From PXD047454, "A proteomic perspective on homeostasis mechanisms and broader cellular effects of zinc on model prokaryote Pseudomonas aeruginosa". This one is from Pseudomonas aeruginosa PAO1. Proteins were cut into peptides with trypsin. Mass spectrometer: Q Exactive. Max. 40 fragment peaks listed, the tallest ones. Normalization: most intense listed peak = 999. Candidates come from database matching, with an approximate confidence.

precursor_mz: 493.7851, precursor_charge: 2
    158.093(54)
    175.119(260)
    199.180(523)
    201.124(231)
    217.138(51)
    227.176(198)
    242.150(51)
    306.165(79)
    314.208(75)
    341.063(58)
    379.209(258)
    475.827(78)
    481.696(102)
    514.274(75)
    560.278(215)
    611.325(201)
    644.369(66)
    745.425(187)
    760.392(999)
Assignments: {"175.119": "y1 +R", "560.278": "y5", "760.392": "y7 +SL", "227.176": "b2 +LL", "314.208": "b3 +S", "158.093": "y1-NH3", "199.180": "a2", "201.124": "LS internal"}
Shortlist:
  LLSLAEQGR: very likely
Modifications: none; Elemental formula: C42H75N13O14; Theoretical neutral mass: 985.5556 Da; Mass error: +0.0 ppm; Residues whose order the peaks leave open: A5-G8